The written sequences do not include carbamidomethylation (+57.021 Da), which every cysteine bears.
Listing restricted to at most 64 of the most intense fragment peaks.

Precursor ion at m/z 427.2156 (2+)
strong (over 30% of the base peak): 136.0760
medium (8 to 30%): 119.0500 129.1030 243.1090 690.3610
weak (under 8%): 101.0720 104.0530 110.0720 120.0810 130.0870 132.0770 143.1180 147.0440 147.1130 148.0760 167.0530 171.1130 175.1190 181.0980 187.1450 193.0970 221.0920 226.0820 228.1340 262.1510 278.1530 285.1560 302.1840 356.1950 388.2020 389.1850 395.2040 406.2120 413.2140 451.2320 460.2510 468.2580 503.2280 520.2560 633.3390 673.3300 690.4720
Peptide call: YGLNQMK [very high]
PTMs: none | Formula: C37H60N10O11S | Calculated mass: 852.4164 Da | Intensity explained: 78% | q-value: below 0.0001 | Protein match: Plasma membrane ATPase (pma-1, P07038) | Location: 100-106 | Taxon: Neurospora crassa | Precursor neutral mass: 852.417 Da
Interpreted peaks: imm(Y) (136.0760), y6 (690.3610), internal NQ (243.1090), y1-H2O (129.1030), y4 (520.2560), y1 (147.1130), y2 (278.1530), y3-NH3 (389.1850), a2 (193.0970), internal GLN (285.1560), internal GL-CO (143.1180), y1-NH3 (130.0870), b2 (221.0920), internal GL (171.1130), y3-H2O (388.2020), y5 (633.3390), y4-NH3 (503.2280), internal GLNQ (413.2140), imm(Q) (101.0720), internal LNQ (356.1950), internal LN (228.1340), y3 (406.2120), y6-NH3 (673.3300), imm(M) (104.0530)

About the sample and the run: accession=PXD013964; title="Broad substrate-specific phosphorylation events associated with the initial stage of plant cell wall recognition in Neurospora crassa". Organism(s): Neurospora crassa. Sample conditions: strain: FGSC 2489; genotype: wild type; medium: Vogel's salts, pre-grown on 2% sucrose; treatment: D-galacturonic acid + L-rhamnose; dose: 1 mM each; time: 2 minute. The enzyme used for digestion was trypsin. Instrument | Q Exactive.